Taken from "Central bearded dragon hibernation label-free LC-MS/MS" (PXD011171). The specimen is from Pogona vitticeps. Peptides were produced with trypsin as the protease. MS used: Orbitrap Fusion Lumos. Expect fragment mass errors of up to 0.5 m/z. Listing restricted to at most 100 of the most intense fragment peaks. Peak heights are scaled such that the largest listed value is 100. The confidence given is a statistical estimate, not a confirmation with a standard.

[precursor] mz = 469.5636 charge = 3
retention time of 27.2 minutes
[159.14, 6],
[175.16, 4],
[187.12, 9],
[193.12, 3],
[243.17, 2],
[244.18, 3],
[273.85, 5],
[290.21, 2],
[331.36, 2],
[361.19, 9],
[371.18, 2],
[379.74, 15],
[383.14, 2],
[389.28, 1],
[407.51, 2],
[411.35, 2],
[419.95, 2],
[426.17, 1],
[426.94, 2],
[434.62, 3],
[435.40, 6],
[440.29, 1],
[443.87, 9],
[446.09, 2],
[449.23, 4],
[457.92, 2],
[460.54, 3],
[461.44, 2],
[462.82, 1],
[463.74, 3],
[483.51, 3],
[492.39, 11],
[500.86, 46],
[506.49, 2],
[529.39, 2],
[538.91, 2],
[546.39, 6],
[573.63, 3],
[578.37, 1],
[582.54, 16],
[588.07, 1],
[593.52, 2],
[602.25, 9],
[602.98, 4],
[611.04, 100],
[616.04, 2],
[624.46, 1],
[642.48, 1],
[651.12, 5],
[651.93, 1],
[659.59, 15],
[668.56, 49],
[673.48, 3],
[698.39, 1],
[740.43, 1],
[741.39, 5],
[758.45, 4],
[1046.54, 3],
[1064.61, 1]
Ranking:
  ADGYNQPDSKRR, 99%
Bond coverage: 8 of 11; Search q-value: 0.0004; Residues the ladder does not order: P7-D8, S9-R11
What each peak is: y(10)^2 at 611.04, y(11)^2 at 668.56, y(8)^2 at 500.86, y(9)^2 at 582.54, y(6)^2 at 379.74, y(11)-H2O^2 at 659.59, y(10)-NH3^2 or y(10)-H2O^2 at 602.25, b(2) at 187.12, y(7)^2 at 443.87, y(4) at 546.39, a(2) at 159.14, y(4)^2 at 273.85, y(6)-NH3 at 741.39, y(6) at 758.45, y(1) at 175.16, b(3) at 244.18, p-H2O^3 at 463.74